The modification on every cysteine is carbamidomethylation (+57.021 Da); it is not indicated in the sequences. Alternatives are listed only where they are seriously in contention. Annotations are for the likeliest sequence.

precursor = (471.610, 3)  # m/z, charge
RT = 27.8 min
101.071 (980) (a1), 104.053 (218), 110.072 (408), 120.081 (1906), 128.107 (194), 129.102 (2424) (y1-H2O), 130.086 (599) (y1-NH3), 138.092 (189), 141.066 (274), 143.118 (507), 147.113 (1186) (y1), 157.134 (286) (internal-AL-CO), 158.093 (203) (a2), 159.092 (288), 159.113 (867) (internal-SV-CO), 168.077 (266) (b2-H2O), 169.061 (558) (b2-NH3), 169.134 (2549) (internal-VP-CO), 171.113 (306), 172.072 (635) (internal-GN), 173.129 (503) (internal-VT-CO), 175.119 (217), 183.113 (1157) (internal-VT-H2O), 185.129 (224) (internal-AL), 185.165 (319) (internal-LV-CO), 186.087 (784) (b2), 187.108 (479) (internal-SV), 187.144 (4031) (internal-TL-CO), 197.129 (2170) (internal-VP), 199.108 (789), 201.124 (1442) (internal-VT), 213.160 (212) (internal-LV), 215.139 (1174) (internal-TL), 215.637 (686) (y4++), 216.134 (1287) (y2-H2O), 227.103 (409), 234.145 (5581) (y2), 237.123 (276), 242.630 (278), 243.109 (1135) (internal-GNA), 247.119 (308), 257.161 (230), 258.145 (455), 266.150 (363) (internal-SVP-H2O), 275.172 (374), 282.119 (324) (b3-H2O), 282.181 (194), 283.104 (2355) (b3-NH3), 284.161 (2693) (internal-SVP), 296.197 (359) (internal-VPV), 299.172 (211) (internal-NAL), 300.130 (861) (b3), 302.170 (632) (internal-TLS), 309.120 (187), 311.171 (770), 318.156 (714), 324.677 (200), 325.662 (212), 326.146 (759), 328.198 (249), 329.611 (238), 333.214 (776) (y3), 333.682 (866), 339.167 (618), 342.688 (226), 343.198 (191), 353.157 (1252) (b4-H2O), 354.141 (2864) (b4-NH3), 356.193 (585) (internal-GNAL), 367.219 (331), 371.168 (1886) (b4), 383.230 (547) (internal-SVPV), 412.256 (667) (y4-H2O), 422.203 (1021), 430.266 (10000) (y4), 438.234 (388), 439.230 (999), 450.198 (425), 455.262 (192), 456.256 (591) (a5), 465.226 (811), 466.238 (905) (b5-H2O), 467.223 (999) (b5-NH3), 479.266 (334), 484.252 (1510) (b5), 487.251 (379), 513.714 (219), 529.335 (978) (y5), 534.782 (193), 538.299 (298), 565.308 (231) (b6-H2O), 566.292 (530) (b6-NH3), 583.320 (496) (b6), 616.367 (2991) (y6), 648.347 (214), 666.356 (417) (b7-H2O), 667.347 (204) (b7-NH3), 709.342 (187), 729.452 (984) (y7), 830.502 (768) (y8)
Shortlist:
1. QGNALVTLSVPVSK | confident, 99%
Elemental formula: C62H109N17O20
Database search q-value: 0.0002
Residues the ladder does not order: Q1-G2

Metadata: Conditions of this sample: organism: Vibrio anguillarum. Proteolysis was carried out with trypsin. How were the spectra acquired? On Q Exactive, using HCD.